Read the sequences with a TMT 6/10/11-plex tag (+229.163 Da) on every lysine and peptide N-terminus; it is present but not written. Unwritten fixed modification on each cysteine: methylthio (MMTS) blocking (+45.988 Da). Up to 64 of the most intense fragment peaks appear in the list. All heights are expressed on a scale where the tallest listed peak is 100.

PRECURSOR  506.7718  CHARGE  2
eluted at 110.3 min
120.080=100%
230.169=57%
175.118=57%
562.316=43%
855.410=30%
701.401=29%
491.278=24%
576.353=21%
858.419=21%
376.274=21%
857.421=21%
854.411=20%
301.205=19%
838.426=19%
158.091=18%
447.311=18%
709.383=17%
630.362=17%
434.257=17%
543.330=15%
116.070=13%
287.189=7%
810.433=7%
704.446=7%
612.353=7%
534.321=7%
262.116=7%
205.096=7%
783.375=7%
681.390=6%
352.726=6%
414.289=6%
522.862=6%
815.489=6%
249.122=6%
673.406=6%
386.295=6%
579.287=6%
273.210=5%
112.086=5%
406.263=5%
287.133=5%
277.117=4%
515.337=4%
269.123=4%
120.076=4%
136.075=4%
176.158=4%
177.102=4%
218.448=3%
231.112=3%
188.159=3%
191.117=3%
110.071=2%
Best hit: GFGAFER
P(correct): 0.98
Next best: none close
Elemental formula: C44[13C]4H70N11[15N]O12
Calculated monoisotopic mass: 1011.5341 Da
Precursor mass error: -5.0 ppm
Intensity explained: 55%
Bond coverage: 6 of 6
Measured neutral mass: 1011.529 Da
Residues the ladder does not order: none
Peak assignments: imm(R-17) = 112.086 | imm(F) = 120.080 | y1-17 = 158.091 | y1 = 175.118 | internal FG-28 = 177.102 | internal FG = 205.096 | tag ion = 230.169 | internal FE-28 = 249.122 | internal FE = 277.117 | y2-17 = 287.133 | b1 = 287.189 | a2 = 406.263 | b2 = 434.257 | b3 = 491.278 | a4 = 534.321 | b4 = 562.316 | y5 = 579.287 | a5 = 681.390 | b5 = 709.383 | a6 = 810.433 | b6 = 838.426

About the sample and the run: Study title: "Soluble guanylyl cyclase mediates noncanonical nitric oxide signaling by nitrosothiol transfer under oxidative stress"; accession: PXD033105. The study's record names Mus musculus and Rattus norvegicus. Protein cleavage by trypsin. The peptides were measured on Q Exactive HF.